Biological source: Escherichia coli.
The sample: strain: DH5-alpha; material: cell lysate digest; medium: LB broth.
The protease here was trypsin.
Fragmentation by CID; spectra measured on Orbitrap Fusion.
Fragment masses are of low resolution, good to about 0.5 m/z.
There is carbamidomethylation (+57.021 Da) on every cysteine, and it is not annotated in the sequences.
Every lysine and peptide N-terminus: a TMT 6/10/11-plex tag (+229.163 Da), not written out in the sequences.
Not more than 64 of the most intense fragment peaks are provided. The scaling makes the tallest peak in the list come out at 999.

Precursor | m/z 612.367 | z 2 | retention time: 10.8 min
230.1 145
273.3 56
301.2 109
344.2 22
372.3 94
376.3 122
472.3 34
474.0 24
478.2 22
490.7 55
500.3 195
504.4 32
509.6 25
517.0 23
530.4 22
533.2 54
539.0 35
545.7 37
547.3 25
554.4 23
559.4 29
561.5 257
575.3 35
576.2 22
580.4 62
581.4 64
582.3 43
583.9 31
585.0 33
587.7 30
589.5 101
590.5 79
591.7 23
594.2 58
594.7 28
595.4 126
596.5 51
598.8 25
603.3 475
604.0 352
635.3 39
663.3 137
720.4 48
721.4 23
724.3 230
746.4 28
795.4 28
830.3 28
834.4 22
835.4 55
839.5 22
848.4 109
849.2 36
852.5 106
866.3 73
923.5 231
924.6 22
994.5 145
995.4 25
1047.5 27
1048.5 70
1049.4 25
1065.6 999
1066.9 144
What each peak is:
- 376.3: y1
- 504.4: y2
- 561.5: y3
- 724.3: y4
- 852.5: y5
- 923.5: y6
- 301.2: b1
- 372.3: b2
- 500.3: b3
- 663.3: b4
- 720.4: b5
- 848.4: b6
- 835.4: y5-17
- 344.2: a2
- 472.3: a3
- 635.3: a4
- 603.3: precursor-18(2+)
- 721.4: b5 isotope
- 849.2: b6 isotope
- 924.6: y6 isotope
Plausible peptides:
  AAQYGQK 0.99
Elemental formula: C49[13C]8H92N12[15N]2O15
Calculated mass: 1222.7076 Da
Intensity explained: 41%
Backbone bonds with an ion: 6 of 6
Source protein: Glutathione S-transferase GstB (gstB, P0ACA7)
Specificity: one end was not made by the enzyme